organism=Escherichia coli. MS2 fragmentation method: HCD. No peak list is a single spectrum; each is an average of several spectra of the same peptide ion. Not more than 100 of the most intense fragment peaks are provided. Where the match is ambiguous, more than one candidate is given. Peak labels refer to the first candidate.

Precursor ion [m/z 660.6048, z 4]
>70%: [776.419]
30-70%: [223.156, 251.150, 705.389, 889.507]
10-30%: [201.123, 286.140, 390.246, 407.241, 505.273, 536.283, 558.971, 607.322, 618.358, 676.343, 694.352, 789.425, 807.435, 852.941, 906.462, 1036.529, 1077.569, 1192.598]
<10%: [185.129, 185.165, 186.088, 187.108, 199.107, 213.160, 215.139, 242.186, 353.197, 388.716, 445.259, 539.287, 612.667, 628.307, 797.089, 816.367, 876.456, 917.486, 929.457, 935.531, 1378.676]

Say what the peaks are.
185.129 [int(LA)] | 199.107 [int(PT)] | 201.123 [int(SL)] | 223.156 [a2] | 242.186 [int(LK)] | 251.150 [b2] | 286.140 [int(GVE)] | 353.197 [y6^2+] | 388.716 [y7^2+] | 390.246 [y3] | 407.241 [b4] | 445.259 [y8^2+] | 505.273 [y4] | 536.283 [b5] | 539.287 [y10^2+] | 607.322 [b6] | 618.358 [y5] | 628.307 [int(PTKWD)] | 676.343 [b7-H2O] | 694.352 [b7] | 705.389 [y6] | 776.419 [y7] | 789.425 [b8-H2O] | 797.089 [y22^3+] | 807.435 [b8] | 852.941 [y15^2+] | 889.507 [y8] | 935.531 [b9] | 1077.569 [y10] | 1192.598 [y11] | 1378.676 [y12]

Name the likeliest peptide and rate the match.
{"HLGVEASLKPTKWDGMLASLDSKR": 0.99}

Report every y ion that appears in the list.
y3, y4, y5, y6, y7, y8, y10, y11, y12, y15 and y22.

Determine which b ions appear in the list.
b2, b4, b5, b6, b7, b8 and b9.